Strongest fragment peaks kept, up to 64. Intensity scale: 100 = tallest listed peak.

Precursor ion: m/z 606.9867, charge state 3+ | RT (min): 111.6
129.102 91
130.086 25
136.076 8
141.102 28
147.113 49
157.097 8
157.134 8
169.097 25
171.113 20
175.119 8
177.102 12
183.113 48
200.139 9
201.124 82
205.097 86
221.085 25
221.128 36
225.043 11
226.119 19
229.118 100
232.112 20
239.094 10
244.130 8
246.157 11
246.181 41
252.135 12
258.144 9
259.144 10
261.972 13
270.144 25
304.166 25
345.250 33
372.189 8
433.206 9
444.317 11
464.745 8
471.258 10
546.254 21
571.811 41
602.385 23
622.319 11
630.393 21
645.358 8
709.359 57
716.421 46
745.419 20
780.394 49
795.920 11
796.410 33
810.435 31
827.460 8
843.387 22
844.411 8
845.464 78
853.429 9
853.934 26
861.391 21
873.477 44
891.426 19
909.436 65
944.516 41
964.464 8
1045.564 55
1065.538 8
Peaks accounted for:
y1-H2O 129.102
y1-NH3 130.086
y1 147.113
a2 201.124
b2 229.118
y2 246.181
internal SAV 258.144
y3 345.250
internal DKQ 372.189
y4 444.317
y6 602.385
y7 716.421
y15++ 795.920
y8-H2O 827.460
b8-H2O 843.387
y8 845.464
y16++ 853.429
b8 861.391
Likeliest peptide: LDSSDKQSIENSAVVVK (firm, 99%)
Formula: C76H131N21O30
Share of listed intensity explained: 38%
Cleavages seen: 10 of 16
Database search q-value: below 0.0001
Order not shown by the fragments: S3-S8, S12-A13
Likely interfering peptide: APTAQDLQTIR/2 at m/z 607.33, with b2 169.097, y1 175.119, b3 270.144, y5 630.393, y6 745.419, y7 873.477, y8 944.516, y9 1045.564

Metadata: Biological source: Trichoplax sp. H2. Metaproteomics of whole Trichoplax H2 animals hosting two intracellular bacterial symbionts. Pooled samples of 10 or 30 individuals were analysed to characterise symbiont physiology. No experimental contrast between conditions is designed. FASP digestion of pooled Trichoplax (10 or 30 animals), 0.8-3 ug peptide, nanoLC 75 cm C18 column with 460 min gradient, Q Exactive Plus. Sample details: material: whole animals. The peptides come from proteins digested with trypsin. The spectra were recorded with HCD fragmentation.